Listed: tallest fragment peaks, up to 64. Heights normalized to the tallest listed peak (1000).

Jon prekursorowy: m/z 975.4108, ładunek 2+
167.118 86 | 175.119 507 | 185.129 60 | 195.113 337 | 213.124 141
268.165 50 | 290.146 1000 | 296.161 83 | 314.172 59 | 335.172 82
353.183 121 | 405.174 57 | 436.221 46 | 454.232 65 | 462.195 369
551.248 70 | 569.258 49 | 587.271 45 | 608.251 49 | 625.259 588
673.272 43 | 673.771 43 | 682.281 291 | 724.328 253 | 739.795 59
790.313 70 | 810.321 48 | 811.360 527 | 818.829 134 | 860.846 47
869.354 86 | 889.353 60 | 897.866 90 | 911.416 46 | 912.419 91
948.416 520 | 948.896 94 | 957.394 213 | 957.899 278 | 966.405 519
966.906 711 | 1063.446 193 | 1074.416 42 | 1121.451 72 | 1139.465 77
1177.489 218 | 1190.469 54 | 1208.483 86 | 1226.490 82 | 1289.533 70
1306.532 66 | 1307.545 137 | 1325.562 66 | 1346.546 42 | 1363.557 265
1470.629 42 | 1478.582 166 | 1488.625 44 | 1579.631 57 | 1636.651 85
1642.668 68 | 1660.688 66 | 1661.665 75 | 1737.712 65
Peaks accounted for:
175.119  y1 +R
290.146  y2 +D
405.174  y3 +D
462.195  y4 +G
625.259  y5 +Y
724.328  y6 +V
811.360  y7 +S
948.416  y8 +H
1063.446  y9 +D
1177.489  y10 +N
1306.532  y11 +E
1363.557  y12 +G
682.281  y12++
1478.582  y13 +D
739.795  y13++
1579.631  y14 +T
790.313  y14++
1636.651  y15 +G
818.829  y15++
1737.712  y16 +T
869.354  y16++
897.866  y17++ +G
213.124  b2 +[+42.0106]-LG
314.172  b3 +T
587.271  b6 +GTD
1139.465  b11
1226.490  b12 +S
1325.562  b13 +V
1488.625  b14 +Y
1660.688  b16 +GD
673.272  y12-H2O++
673.771  y12-NH3++
810.321  y15-NH3++
860.846  y16-NH3++
889.353  y17-NH3++
195.113  b2-H2O
296.161  b3-H2O
353.183  b4-H2O
454.232  b5-H2O
569.258  b6-H2O
1121.451  b11-H2O
1208.483  b12-H2O
1307.545  b13-H2O
1470.629  b14-H2O
1642.668  b16-H2O
185.129  a2
966.405  prec-H2O++
966.906  prec-NH3++
Putative peptide: [+42.0106]-LGTGTDGENDHSVYGDDR
Certainty: low, 55%
Observed mass: 1948.807 Da

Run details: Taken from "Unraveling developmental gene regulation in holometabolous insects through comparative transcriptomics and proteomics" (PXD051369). Species: Bombyx mori. Sample details: material: whole animal; time: pupa, day 3 post-pupation; stage: pupa. Proteins were cut into peptides with trypsin. The instrument was Orbitrap Exploris 480, and the fragmentation method was HCD.